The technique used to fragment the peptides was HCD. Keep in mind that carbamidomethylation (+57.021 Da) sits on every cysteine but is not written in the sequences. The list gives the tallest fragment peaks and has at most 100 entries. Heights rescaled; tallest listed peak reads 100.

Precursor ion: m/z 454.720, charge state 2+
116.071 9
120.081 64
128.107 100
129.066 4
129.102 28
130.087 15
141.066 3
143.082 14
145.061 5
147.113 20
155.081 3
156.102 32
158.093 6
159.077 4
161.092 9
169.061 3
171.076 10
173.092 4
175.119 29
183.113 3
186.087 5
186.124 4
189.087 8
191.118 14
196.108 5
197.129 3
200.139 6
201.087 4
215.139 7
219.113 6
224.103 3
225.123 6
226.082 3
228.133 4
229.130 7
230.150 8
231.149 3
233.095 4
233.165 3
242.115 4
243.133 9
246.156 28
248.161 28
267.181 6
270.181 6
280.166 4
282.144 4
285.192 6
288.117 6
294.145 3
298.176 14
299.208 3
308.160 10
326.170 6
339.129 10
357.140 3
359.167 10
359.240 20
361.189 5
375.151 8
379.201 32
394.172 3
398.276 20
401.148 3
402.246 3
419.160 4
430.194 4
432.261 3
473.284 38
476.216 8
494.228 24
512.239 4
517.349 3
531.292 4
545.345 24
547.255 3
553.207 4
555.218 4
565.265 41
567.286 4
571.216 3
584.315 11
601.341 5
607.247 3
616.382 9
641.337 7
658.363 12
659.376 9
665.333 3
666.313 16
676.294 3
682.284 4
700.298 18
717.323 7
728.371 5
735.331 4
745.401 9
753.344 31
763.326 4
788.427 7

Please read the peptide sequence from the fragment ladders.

For precursor m/z 454.720 and charge 2+: neutral mass 907.425 Da.

For the y series, read from the C-terminus and start from water plus a proton (19.018):
y1 147.113: +128.095 = K
y2 248.161: +101.048 = T
y3 379.201: +131.040 = M
y4 494.228: +115.027 = D
y5 565.265: +71.037 = A
y6 666.313: +101.048 = T
y7 753.344: +87.031 = S
Last y ion to MH+: 155.09 = L/I with the terminal +42.01

b-ion series, N-terminus onward, starting at 1.007 (a proton):
b1 156.102: +155.095 = L/I with the terminal +42.01
b2 243.133: +87.031 = S

Assigned peptide (+42.01)-LSTADMTK, theoretical mass 907.432 Da. Caveat: nothing in these steps tells L from I.

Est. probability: 90%
Fragment matches:
147.113,y1
248.161,y2
379.201,y3
494.228,y4
565.265,y5
666.313,y6
753.344,y7
156.102,b1
243.133,b2
129.102,y1-H2O
130.087,y1-NH3
230.150,y2-H2O
361.189,y3-H2O
476.216,y4-H2O
547.255,y5-H2O
735.331,y7-H2O
225.123,b2-H2O
326.170,b3-H2O
512.239,b5-H2O
128.107,a1
215.139,a2
288.117,internal TAD
375.151,internal STAD
419.160,internal TADM